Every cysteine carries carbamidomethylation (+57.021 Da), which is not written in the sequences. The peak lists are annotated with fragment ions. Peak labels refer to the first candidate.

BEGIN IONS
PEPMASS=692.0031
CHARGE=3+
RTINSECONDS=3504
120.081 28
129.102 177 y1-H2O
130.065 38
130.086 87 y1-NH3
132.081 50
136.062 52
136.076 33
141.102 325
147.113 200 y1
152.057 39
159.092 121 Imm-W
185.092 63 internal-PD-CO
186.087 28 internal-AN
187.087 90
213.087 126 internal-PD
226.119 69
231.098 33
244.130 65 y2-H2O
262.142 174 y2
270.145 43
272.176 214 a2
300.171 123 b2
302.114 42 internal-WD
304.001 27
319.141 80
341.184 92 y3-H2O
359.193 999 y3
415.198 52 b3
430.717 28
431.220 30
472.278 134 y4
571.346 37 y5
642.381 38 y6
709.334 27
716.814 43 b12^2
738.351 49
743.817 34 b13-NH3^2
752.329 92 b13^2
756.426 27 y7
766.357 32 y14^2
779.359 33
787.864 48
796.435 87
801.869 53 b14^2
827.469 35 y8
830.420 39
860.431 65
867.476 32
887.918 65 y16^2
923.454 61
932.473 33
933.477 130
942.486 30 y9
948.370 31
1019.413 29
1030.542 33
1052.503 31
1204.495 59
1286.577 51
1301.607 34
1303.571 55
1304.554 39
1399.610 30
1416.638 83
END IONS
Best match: LWDKDGKECDANAVIPDK
Posterior probability: 99%
Modifications: only the fixed ones
Elemental formula: C89H140N24O31S
Error: +1.8 ppm
Matched intensity: 61%
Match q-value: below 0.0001
Order not fixed by the main ion series: L1-W2, D5-C9

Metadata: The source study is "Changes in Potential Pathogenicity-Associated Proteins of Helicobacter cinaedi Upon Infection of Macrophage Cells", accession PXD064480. organism=Helicobacter cinaedi CCUG 18818 = ATCC BAA-847. Bacterial cells lysed in SDS/urea, reduced with DTT, alkylated with iodoacetamide, trypsin digested, StageTip desalted; nanoLC on 50 cm C18 column, Q Exactive HF-X DDA top-15 HCD; Mascot and X! Tandem search. Sample details: strain: ATCC BAA-847. Protease: trypsin.